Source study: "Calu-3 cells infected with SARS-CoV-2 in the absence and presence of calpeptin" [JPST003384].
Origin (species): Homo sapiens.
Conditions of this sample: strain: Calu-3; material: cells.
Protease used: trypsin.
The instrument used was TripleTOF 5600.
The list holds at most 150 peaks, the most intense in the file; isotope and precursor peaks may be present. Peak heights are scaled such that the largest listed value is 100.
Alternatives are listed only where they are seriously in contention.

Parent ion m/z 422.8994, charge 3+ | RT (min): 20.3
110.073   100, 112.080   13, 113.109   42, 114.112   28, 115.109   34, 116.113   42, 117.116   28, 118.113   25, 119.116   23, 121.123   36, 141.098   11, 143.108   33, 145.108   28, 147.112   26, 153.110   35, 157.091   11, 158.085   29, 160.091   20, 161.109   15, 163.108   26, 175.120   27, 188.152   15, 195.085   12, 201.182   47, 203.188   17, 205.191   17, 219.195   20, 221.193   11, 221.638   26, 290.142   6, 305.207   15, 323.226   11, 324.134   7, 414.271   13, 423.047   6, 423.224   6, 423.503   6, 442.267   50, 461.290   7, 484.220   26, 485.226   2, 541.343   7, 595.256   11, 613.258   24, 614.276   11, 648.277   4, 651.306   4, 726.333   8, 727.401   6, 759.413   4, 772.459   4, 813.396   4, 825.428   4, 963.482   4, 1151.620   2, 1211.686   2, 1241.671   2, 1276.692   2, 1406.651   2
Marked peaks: 175.120: y1 +R | 290.142: y2 +D | 484.220: y4 +GH | 613.258: y5 +E | 726.333: y6 +L | 825.428: y7 +V | 442.267: b1 +[iTRAQ8plex]-H | 221.638: b1++ | 541.343: b2 +V | 595.256: y5-H2O | 414.271: a1 | 110.073: imm H | 113.109: tag reporter | 114.112: tag reporter | 115.109: tag reporter | 116.113: tag reporter | 117.116: tag reporter | 118.113: tag reporter | 119.116: tag reporter | 485.226: y4 isotope
Matches: {"[iTRAQ8plex]-HVLEGHDR": "99%"}
Modified residues: an iTRAQ 8-plex tag on the N-terminus
Formula: C47[13C]7H87N18[15N]O16
Calculated monoisotopic mass: 1265.6783 Da
Matched intensity: 50%
Protein's organism: Homo sapiens
Precursor neutral mass: 1265.676 Da